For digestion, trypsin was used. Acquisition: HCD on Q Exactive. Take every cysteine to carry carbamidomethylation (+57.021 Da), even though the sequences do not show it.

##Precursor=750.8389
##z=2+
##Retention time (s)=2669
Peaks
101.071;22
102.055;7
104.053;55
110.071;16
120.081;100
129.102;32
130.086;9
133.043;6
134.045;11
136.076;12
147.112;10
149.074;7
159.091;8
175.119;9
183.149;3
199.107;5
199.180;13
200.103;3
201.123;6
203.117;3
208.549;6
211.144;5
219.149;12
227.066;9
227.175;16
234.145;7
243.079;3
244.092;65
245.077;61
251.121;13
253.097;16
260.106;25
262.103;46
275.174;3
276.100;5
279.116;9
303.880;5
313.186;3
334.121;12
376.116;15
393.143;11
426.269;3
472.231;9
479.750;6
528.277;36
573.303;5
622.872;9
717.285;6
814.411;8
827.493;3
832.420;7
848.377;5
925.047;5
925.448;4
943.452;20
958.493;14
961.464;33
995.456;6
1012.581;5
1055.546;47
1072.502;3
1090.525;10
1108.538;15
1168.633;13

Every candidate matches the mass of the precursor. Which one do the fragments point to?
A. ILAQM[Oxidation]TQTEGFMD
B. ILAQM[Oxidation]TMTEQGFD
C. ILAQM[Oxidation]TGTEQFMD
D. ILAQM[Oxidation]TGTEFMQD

ILAQM[Oxidation]TGTEFMQD, option D.

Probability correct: 99%
Peak identities: imm. F 120.081, y(2)-H2O 244.092, y(2)-NH3 245.077, imm. M 104.053, y(2) 262.103, b(9) 961.464, MQ internal 260.106, imm. Q 101.071, b(9)-H2O 943.452, b(2) 227.175, b(10) 1108.538, y(3)-NH3 376.116, FM-CO internal 251.121, a(2) 199.180, y(3) 393.143, y(1) 134.045, b(10)-H2O 1090.525, FM internal 279.116, b(8)-H2O 814.411, imm. E 102.055, b(8) 832.420, b(5) 573.303, QM[Oxidation] internal 276.100, LAQ internal 313.186, AQ internal 200.103, b(4) 426.269